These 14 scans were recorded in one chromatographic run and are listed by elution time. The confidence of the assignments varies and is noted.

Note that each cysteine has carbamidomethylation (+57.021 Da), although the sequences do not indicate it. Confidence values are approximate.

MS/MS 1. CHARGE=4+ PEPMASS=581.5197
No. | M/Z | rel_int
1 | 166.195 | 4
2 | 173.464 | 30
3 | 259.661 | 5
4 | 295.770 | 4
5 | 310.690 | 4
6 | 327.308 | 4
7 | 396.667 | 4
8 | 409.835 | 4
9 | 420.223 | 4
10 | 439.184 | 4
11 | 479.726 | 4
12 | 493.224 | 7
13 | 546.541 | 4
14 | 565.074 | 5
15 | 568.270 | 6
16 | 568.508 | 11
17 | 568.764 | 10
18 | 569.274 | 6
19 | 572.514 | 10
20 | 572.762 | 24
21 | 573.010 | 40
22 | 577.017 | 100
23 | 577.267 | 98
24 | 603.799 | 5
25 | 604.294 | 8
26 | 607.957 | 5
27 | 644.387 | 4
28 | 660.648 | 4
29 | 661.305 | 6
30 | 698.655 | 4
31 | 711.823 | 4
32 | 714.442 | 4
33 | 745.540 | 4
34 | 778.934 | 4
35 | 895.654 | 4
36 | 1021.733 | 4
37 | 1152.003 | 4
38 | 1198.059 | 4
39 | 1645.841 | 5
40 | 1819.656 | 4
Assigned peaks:
420.223  y(4)
568.270  y(10)^2
603.799  y(11)^2
661.305  y(12)^2
711.823  y(13)^2
698.655  y(19)^3
493.224  b(9)-17^2
577.017  parent-18^4
577.267  parent-17^4
Rank 1: QTDASNRQTDASNRQTEASSR (confidence 90%)
Error: -2.0 ppm
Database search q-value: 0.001
Protein's organism: Mus musculus

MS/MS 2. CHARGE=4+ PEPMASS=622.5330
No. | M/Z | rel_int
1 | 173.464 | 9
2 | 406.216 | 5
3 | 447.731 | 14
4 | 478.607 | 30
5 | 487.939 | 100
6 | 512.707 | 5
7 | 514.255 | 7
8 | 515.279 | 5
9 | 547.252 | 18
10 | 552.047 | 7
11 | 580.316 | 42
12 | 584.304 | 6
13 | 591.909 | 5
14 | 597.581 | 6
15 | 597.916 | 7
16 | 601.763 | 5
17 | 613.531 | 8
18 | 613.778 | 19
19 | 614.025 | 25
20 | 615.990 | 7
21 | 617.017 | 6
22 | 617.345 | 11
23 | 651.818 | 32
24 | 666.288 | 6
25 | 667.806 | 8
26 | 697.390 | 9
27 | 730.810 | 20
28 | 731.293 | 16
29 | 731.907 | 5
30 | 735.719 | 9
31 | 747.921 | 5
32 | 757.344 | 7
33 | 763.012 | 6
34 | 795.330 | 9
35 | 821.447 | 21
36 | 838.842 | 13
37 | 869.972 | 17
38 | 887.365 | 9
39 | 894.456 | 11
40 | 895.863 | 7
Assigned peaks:
601.763  y(10)^2
666.288  y(11)^2
730.810  y(12)^2
795.330  y(13)^2
838.842  y(14)^2
895.863  y(15)^2
597.581  y(15)^3
763.012  y(20)^3
584.304  b(6)
697.390  b(7)
406.216  b(8)^2
514.255  b(10)^2
887.365  y(15)-17^2
597.916  y(15)^3+i
Rank 1: AEKPSALNSEEETHEQSTEQDK (confidence 90%)
Error: -0.6 ppm
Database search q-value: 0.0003
Protein's organism: Mus musculus

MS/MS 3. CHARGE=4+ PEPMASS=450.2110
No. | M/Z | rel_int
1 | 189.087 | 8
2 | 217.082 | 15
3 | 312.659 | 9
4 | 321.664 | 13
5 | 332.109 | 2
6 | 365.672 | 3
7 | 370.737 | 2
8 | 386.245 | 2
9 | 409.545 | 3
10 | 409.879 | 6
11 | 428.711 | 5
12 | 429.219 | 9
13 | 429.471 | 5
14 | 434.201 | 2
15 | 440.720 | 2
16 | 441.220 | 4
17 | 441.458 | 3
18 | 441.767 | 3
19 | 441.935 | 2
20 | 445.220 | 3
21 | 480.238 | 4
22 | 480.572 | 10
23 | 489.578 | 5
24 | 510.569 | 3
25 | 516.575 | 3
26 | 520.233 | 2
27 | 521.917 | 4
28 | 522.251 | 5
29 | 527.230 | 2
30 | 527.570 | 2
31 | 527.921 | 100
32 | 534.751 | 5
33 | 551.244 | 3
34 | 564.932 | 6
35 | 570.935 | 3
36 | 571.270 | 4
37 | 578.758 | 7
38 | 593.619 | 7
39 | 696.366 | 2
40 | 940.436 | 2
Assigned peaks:
321.664  y(5)^2
428.711  y(7)^2
534.751  y(9)^2
489.578  y(12)^3
527.921  y(13)^3
570.935  y(14)^3
217.082  b(2)
332.109  b(3)
365.672  b(6)^2
578.758  b(10)^2
551.244  b(14)^3
312.659  y(5)-18^2
189.087  a(2)
571.270  y(14)^3+i
Rank 1: SEDELRPDVDEHTQK (confidence 99%)
Error: -1.5 ppm
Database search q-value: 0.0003
Protein's organism: Mus musculus

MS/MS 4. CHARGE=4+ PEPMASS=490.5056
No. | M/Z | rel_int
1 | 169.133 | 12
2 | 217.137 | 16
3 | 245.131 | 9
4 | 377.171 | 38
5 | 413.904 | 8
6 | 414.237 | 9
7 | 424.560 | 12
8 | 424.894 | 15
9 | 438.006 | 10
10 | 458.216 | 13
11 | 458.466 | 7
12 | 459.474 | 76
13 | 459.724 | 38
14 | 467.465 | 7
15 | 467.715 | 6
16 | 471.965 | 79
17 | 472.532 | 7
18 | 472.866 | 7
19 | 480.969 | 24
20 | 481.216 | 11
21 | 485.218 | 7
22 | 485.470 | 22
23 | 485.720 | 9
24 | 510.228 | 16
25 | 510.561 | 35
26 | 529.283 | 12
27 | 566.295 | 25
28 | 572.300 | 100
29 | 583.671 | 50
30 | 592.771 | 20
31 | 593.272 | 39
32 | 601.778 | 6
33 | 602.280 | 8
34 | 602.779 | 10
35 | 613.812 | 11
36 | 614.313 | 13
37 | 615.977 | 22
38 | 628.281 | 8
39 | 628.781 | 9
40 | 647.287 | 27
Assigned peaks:
529.283  y(14)^3
572.300  y(15)^3
615.977  y(16)^3
245.131  b(2)
217.137  a(2)
Rank 1: LMEDM(+15.99)DTVIKPRPQAAK (confidence 55%) or anything else (confidence 45%)

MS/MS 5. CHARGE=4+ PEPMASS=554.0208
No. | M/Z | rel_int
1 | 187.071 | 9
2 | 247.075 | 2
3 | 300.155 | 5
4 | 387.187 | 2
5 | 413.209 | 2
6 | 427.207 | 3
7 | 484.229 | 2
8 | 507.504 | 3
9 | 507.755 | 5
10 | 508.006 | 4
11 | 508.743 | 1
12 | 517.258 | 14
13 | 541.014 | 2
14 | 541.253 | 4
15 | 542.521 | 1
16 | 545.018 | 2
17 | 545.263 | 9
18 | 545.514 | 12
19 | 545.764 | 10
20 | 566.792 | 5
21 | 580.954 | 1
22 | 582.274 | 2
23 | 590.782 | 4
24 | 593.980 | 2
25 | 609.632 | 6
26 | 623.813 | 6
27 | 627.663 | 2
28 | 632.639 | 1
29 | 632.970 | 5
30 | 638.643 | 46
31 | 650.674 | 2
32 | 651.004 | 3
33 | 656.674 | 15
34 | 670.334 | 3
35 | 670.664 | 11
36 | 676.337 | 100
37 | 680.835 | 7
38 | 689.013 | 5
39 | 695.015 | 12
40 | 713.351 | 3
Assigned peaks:
517.258  y(8)^2
566.792  y(9)^2
623.813  y(10)^2
680.835  y(11)^2
609.632  y(15)^3
638.643  y(16)^3
676.337  y(17)^3
507.504  y(17)^4
187.071  b(2)
300.155  b(3)
387.187  b(4)
427.207  b(8)^2
484.229  b(9)^2
541.253  b(10)^2
590.782  b(11)^2
508.743  y(8)-17^2
582.274  b(11)-17^2
507.755  y(17)^4+i
508.006  y(17)^4+2i
Rank 1: GEISSHELNNVQDNEMLRK (confidence 90%)
Error: -0.1 ppm
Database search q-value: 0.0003
Protein's organism: Mus musculus

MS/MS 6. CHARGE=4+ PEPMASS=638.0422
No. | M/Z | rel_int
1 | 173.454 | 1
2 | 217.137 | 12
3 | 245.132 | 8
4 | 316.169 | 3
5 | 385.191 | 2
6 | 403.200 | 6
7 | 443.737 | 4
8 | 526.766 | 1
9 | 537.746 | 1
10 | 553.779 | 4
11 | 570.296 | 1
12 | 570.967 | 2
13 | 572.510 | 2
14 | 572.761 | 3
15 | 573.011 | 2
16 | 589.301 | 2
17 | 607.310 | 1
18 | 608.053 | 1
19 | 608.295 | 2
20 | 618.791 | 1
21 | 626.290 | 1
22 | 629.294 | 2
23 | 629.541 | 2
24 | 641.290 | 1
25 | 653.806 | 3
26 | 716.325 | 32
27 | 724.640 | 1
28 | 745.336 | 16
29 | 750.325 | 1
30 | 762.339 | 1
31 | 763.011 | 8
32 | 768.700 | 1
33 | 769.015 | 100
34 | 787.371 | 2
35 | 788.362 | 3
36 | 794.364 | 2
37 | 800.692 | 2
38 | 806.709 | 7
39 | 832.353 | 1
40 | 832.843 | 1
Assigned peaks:
443.737  y(8)^2
716.325  y(19)^3
745.336  y(20)^3
769.015  y(21)^3
806.709  y(22)^3
245.132  b(2)
316.169  b(3)
403.200  b(4)
629.294  b(6)
832.353  b(15)^2
385.191  b(4)-18
217.137  a(2)
Rank 1: MIASPEGSETMREEDACLRGGPR (confidence 90%)
Error: -2.8 ppm
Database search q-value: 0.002
Protein's organism: Mus musculus

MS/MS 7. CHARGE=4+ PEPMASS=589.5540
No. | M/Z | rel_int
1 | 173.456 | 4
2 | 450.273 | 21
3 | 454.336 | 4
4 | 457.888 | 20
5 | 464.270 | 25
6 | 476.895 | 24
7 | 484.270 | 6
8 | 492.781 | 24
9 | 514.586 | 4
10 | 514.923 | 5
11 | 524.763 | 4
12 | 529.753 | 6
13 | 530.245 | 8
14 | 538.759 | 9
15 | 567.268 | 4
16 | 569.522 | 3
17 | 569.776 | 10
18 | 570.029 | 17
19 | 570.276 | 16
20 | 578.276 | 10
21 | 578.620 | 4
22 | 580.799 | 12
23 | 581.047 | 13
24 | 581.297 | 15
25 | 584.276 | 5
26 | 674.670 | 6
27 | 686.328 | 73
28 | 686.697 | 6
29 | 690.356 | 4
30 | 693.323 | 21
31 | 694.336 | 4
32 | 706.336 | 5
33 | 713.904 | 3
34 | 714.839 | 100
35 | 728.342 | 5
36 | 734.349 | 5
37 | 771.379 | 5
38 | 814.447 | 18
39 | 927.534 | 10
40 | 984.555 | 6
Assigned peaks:
686.328  y(12)^2
457.888  y(12)^3
714.839  y(13)^2
476.895  y(13)^3
771.379  y(14)^2
514.586  y(14)^3
454.336  b(4)
814.447  b(7)
927.534  b(8)
464.270  b(8)^2
984.555  b(9)
492.781  b(9)^2
484.270  b(9)-17^2
514.923  y(14)^3+i
Rank 1: KLIVMDNLGPEQERDTGSPQK (confidence 90%)
Error: -1.3 ppm
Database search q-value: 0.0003
Protein's organism: Mus musculus

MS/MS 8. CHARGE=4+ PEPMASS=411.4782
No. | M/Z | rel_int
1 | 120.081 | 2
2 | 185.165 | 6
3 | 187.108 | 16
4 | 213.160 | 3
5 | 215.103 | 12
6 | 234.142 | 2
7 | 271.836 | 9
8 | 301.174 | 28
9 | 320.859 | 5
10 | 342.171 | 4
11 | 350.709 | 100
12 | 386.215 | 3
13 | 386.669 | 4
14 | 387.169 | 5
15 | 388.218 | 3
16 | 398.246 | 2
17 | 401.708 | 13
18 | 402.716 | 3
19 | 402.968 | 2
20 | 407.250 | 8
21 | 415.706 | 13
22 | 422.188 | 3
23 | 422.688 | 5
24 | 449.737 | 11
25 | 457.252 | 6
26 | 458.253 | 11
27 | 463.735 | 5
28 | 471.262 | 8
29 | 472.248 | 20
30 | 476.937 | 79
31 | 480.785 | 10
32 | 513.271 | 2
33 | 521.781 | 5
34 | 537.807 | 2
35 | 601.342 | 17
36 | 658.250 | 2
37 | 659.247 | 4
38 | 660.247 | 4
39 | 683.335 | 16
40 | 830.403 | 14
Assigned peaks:
234.142  y(2)
388.218  y(4)
601.342  y(6)
301.174  y(6)^2
350.709  y(7)^2
407.250  y(8)^2
271.836  y(8)^3
480.785  y(9)^2
320.859  y(9)^3
537.807  y(10)^2
476.937  y(13)^3
215.103  b(2)
683.335  b(6)
342.171  b(6)^2
830.403  b(7)
415.706  b(7)^2
472.248  b(8)^2
521.781  b(9)^2
398.246  y(8)-18^2
463.735  b(8)-17^2
513.271  b(9)-17^2
187.108  a(2)
185.165  int LV-28
213.160  int LV
120.081  immonium F
Rank 1: DVKPENFLVGRPGSK (confidence 99%)
Error: -0.1 ppm
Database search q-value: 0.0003
Protein's organism: Mus musculus

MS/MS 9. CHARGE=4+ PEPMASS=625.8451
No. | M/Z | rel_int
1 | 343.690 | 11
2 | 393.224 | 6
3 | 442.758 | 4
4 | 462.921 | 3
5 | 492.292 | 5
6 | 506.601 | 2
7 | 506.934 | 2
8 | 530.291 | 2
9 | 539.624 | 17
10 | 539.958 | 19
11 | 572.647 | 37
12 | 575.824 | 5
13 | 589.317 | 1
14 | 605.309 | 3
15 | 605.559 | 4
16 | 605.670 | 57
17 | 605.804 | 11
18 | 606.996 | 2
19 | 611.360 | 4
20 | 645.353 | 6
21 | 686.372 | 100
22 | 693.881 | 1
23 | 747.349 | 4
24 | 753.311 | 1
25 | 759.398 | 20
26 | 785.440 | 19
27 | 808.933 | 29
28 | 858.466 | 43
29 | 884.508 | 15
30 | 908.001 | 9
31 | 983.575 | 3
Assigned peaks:
589.317  y(5)
686.372  y(6)
343.690  y(6)^2
785.440  y(7)
393.224  y(7)^2
884.508  y(8)
442.758  y(8)^2
983.575  y(9)
492.292  y(9)^2
645.353  b(12)^2
693.881  b(13)^2
462.921  b(13)^3
759.398  b(14)^2
506.601  b(14)^3
808.933  b(15)^2
539.624  b(15)^3
858.466  b(16)^2
572.647  b(16)^3
908.001  b(17)^2
605.670  b(17)^3
506.934  b(14)^3+i
539.958  b(15)^3+i
Rank 1: VGTLRRPEGPPEPMVVVPVDVEK (confidence 90%)
Error: -0.3 ppm
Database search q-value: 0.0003
Protein's organism: Mus musculus

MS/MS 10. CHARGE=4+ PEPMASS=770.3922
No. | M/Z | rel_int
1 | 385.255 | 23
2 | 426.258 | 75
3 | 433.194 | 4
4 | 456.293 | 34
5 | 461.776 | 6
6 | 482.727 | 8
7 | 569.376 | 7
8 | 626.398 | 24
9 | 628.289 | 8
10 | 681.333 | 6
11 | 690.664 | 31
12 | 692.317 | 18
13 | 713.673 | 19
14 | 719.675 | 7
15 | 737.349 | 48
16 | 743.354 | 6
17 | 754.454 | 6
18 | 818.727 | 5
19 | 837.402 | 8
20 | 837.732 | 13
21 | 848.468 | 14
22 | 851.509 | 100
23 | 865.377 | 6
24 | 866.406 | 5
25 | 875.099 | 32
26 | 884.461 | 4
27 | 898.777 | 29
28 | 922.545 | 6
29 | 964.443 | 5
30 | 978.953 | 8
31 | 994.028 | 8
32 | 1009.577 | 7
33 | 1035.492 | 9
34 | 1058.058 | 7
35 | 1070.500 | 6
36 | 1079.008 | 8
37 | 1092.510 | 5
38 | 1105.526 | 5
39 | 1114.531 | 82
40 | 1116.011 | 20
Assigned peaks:
385.255  y(3)
456.293  y(4)
569.376  y(5)
626.398  y(6)
754.454  y(7)
851.509  y(8)
426.258  y(8)^2
922.545  y(9)
461.776  y(9)^2
1009.577  y(10)
848.468  y(17)^2
994.028  y(19)^2
1058.058  y(20)^2
865.377  b(10)
433.194  b(10)^2
964.443  b(11)
482.727  b(11)^2
1092.510  b(12)
628.289  b(13)^2
692.317  b(14)^2
978.953  b(20)^2
1035.492  b(21)^2
690.664  b(21)^3
1079.008  b(22)^2
719.675  b(22)^3
1114.531  b(23)^2
743.354  b(23)^3
837.402  b(26)^3
875.099  b(27)^3
898.777  b(28)^3
1070.500  b(22)-17^2
1105.526  b(23)-18^2
837.732  b(26)^3+i
Rank 1: HGSGSGGPDLVQYQPQHGPGLSAPQGLAPLR (confidence 90%)
Error: -1.1 ppm
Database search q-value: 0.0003
Protein's organism: Mus musculus

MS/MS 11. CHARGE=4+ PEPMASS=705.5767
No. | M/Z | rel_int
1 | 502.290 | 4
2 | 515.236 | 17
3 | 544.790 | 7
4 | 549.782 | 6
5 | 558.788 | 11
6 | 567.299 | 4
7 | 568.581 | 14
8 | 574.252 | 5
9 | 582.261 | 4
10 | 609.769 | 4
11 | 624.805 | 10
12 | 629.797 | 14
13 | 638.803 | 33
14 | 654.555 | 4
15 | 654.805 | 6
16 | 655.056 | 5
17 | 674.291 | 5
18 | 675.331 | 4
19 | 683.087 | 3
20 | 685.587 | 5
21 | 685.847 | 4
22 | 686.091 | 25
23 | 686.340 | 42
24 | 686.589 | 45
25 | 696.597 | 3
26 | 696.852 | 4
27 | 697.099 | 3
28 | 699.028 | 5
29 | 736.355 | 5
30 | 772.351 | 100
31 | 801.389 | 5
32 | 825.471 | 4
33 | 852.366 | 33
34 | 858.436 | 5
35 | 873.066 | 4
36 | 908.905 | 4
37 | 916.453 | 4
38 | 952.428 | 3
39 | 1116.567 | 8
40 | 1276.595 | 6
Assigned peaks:
574.252  y(10)^2
609.769  y(11)^2
674.291  y(12)^2
772.351  y(14)^2
515.236  y(14)^3
852.366  y(15)^2
568.581  y(15)^3
908.905  y(16)^2
952.428  y(17)^2
654.555  y(23)^4
916.453  b(8)
1116.567  b(10)
558.788  b(10)^2
1276.595  b(11)
638.803  b(11)^2
801.389  b(14)^2
549.782  b(10)-18^2
629.797  b(11)-18^2
654.805  y(23)^4+i
655.056  y(23)^4+2i
Rank 1: FGPSRELESLCPVEAGPGTCTFDHR (confidence 90%)
Error: -0.9 ppm
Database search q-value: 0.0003
Protein's organism: Mus musculus

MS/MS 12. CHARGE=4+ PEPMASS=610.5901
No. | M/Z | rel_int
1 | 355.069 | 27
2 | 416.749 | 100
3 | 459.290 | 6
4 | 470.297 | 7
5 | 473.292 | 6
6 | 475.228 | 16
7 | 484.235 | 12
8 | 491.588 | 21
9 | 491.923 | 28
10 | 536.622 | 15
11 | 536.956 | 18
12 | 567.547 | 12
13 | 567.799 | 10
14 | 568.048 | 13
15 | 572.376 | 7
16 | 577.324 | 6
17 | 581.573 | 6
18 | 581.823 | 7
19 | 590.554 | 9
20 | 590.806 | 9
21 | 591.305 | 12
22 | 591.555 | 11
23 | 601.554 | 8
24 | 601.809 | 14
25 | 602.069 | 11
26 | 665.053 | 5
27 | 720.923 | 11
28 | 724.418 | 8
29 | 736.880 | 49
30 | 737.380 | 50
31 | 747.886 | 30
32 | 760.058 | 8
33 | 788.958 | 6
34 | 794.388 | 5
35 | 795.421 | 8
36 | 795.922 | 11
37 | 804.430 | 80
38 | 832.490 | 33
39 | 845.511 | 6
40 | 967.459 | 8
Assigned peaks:
459.290  y(4)
572.376  y(5)
832.490  y(7)
416.749  y(7)^2
473.292  y(8)^2
747.886  b(15)^2
804.430  b(16)^2
536.622  b(16)^3
795.421  b(16)-18^2
536.956  b(16)^3+i
795.922  b(16)-18^2+i
Rank 1: GHTPEGTALTVHPPVLPYIVNVK (confidence 60%) or anything else (confidence 40%)

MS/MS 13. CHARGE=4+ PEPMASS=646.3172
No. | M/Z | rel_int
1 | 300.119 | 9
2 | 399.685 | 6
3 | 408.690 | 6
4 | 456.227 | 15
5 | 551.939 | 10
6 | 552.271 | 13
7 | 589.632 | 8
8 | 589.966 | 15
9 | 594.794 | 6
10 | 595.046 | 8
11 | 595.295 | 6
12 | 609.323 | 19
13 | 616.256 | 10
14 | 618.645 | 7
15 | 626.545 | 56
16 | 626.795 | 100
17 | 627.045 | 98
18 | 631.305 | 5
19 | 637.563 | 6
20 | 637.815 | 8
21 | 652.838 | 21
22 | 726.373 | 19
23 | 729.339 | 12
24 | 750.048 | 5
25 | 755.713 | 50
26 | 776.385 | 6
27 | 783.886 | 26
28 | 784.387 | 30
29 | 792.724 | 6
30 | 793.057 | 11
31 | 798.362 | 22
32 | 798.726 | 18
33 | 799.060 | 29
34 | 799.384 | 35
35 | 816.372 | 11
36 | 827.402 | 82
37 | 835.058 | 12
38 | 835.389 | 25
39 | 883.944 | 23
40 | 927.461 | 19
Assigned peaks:
609.323  y(10)^2
652.838  y(11)^2
726.373  y(12)^2
783.886  y(13)^2
827.402  y(14)^2
551.939  y(14)^3
883.944  y(15)^2
589.632  y(15)^3
927.461  y(16)^2
618.645  y(16)^3
755.713  y(20)^3
798.726  y(21)^3
616.256  b(6)
729.339  b(7)
816.372  b(8)
300.119  b(3)-18
798.362  b(8)-18
552.271  y(14)^3+i
589.966  y(15)^3+i
784.387  y(13)^2+i
799.060  y(21)^3+i
Rank 1: TSEPSNLSISDFSGIQDELHHLR (confidence 90%)
Error: -0.5 ppm
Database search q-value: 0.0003
Protein's organism: Mus musculus

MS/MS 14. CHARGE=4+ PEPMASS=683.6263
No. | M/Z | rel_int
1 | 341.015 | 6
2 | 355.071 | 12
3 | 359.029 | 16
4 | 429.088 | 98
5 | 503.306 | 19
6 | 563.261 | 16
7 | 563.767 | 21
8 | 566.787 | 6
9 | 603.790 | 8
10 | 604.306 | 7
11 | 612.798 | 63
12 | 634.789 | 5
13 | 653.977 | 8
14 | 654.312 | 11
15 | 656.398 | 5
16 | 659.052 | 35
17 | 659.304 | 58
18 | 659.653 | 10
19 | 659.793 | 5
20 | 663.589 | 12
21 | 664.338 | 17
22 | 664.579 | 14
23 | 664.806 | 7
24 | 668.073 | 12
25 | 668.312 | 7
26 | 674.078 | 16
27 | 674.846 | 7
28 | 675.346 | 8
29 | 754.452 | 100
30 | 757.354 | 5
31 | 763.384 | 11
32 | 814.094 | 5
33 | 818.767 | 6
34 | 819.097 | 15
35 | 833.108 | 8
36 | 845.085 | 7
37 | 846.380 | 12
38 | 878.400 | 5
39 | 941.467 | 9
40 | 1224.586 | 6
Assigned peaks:
754.452  y(14)^2
503.306  y(14)^3
563.261  b(10)^2
1224.586  b(11)
612.798  b(11)^2
603.790  b(11)-18^2
563.767  b(10)^2+i
Rank 1: STEHVPPYDVVPSMRPIILVGPSLK (confidence 60%) or anything else (confidence 40%)

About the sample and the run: Organism of origin: Mus musculus. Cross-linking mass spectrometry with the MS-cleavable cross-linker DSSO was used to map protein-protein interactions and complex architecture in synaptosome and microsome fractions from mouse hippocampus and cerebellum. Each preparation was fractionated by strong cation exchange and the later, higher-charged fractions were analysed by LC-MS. Sample details: run type: fraction series; strain: C57BL/6; material: hippocampus; extract: synaptosome fraction; treatment: DSSO cross-linking; fraction: SCX fraction 17. The digesting enzyme was trypsin. These are CID spectra acquired on LTQ Orbitrap Elite.